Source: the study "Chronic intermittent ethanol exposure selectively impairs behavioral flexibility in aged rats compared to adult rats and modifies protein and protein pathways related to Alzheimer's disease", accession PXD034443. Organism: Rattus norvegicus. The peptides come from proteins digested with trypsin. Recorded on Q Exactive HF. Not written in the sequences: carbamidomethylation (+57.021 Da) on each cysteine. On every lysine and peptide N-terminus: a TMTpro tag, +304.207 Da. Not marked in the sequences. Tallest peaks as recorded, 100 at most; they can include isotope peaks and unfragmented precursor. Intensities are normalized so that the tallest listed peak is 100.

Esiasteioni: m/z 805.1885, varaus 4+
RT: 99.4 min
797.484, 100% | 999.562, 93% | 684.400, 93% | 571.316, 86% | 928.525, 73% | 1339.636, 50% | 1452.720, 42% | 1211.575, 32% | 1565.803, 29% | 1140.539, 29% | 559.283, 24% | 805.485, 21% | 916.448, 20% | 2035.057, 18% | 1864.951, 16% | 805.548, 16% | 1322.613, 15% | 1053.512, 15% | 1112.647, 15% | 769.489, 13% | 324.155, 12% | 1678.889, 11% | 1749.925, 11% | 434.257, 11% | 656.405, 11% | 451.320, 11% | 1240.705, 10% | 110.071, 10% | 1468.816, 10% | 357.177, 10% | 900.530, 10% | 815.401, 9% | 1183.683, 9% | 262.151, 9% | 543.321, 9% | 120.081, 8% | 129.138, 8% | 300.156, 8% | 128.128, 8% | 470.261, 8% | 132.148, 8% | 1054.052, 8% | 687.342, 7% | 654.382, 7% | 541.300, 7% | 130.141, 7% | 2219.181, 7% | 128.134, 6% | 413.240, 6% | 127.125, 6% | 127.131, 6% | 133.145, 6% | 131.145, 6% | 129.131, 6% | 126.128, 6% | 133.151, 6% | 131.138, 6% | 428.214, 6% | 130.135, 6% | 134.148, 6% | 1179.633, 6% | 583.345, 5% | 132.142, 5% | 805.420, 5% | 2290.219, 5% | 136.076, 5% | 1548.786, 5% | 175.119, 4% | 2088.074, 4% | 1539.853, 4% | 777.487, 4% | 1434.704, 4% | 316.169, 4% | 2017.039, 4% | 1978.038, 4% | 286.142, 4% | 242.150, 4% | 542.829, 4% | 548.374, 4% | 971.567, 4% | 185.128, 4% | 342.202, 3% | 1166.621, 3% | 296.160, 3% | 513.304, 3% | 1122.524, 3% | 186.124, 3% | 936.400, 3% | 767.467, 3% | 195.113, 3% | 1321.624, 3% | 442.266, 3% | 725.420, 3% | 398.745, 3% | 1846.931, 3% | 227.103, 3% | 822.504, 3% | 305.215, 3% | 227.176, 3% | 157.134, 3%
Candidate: EHLLMALAGIDALLIQASHTQQPAESR
Reliability: 99%
Modified residues: only the fixed ones; Explained intensity: 87%; Bonds covered: 24 of 26; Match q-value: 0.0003; Protein match: Heparan sulfate proteoglycan 2 (Hspg2, F1LTJ5); Organism: Rattus norvegicus; Neutral mass: 3216.725 Da; Residues whose order the peaks leave open: P23-E25
Peak assignments: 110.071 imm H, 126.128 tag reporter, 127.125 tag reporter, 127.131 tag reporter, 128.128 tag reporter, 128.134 tag reporter, 129.131 tag reporter, 129.138 tag reporter, 130.135 tag reporter, 130.141 tag reporter, 131.138 tag reporter, 131.145 tag reporter, 132.142 tag reporter, 132.148 tag reporter, 133.145 tag reporter, 133.151 tag reporter, 134.148 tag reporter, 157.134 int AL-28, 175.119 y(1), 185.128 int AL, 227.176 int LL, 242.150 int IQ, 262.151 y(2), 286.142 int GID, 300.156 int IDA, 305.215 tag ion, 316.169 int LMA, 357.177 int AGID, 413.240 int IDAL, 434.257 b(1), 543.321 a(2), 559.283 y(5), 571.316 b(2), 583.345 b(8)-18^2+, 656.405 a(3), 684.400 b(3), 687.342 y(6), 769.489 a(4), 797.484 b(4), 815.401 y(7), 900.530 a(5), 916.448 y(8), 928.525 b(5), 971.567 a(6), 999.562 b(6), 1053.512 y(9), 1112.647 b(7), 1122.524 y(10)-18, 1140.539 y(10), 1183.683 b(8), 1211.575 y(11), 1240.705 b(9), 1321.624 y(12)-18, 1322.613 y(12)-17, 1339.636 y(12), 1434.704 y(13)-18, 1452.720 y(13), 1468.816 b(11), 1539.853 b(12), 1548.786 y(14)-17, 1565.803 y(14), 1678.889 y(15), 1749.925 y(16), 1846.931 y(17)-18, 1864.951 y(17), 1978.038 y(18), 2017.039 y(19)-18, 2035.057 y(19), 2088.074 y(20)-18, 2219.181 y(21), 2290.219 y(22)